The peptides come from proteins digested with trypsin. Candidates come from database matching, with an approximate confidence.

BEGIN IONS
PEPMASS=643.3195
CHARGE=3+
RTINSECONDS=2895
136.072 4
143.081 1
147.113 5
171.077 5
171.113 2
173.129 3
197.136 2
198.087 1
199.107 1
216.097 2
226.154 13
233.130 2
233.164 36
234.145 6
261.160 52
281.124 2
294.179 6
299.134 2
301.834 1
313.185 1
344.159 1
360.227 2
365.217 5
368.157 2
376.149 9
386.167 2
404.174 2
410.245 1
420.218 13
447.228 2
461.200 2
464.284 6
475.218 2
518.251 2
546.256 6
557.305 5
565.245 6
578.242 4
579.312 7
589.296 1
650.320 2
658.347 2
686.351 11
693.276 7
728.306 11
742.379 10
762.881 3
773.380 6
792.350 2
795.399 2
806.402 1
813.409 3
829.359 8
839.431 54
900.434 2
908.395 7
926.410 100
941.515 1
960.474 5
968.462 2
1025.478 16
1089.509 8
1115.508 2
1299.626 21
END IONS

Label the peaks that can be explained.
mz,ion
147.113,y1
198.087,b3-H2O
216.097,b3
294.179,y2
299.134,b4-H2O
313.185,int(SPK)
365.217,y3
376.149,int(PYD)
386.167,b5-H2O
404.174,b5
420.218,y7++
461.200,int(PSFE)
464.284,y4
475.218,int(PYDV)
546.256,int(PYDVA)
557.305,int(PKPSF)
579.312,y5
650.320,y11++
686.351,int(PKPSFE)
742.379,y6
762.881,y13++
795.399,b9-H2O
806.402,y14++
813.409,b9
839.431,y7
900.434,y16++
960.474,b10
968.462,y8
1089.509,b11
1299.626,y11

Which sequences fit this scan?
AGSTSPKPSFEPYDVAFK
Probability correct: 99%
Other contenders: none
Likely also present: LFVPTYTDDSK (2+), giving y2 234.145, b2 261.160, b3 360.227, y5 565.245, y6 728.306, y7 829.359, y8 926.410, y9 1025.478